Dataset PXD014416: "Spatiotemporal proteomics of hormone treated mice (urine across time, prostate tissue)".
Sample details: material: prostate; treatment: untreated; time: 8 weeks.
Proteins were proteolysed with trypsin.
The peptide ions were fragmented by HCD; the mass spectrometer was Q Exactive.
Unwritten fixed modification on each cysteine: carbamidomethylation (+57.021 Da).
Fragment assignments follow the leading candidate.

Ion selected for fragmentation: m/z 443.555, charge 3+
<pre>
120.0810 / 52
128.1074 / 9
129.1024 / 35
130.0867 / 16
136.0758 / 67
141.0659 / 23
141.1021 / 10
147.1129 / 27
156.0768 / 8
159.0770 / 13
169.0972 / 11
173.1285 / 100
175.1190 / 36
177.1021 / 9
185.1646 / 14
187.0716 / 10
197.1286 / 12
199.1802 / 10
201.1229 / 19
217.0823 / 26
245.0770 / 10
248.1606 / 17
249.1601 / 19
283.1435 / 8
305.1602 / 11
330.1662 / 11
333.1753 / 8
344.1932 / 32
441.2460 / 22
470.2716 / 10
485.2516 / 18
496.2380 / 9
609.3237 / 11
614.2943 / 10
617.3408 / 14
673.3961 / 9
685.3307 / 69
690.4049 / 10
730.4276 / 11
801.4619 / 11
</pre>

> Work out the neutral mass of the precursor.
Take the m/z, subtract 1.00728, multiply what remains by 3, and you get 1327.643 Da.

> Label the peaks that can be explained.
immonium F at 120.0810, y1-H2O at 129.1024, y1-NH3 at 130.0867, y1 at 147.1129, a2 at 159.0770, b2 at 187.0716, y8-NH3²⁺ at 441.2460, y4 at 470.2716, internal-LFHS at 485.2516, y5 at 617.3408, y6 at 730.4276, y7 at 801.4619

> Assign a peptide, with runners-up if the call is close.
ADEDPALFHSVK
Est. probability: 0.99

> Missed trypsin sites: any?
There are none.

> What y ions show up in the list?
y1, y4, y5, y6 and y7.

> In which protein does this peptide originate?
Phosphatidylinositol transfer protein beta isoform (Pitpnb, P53811), residues 156 to 167.

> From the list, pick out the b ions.
b2.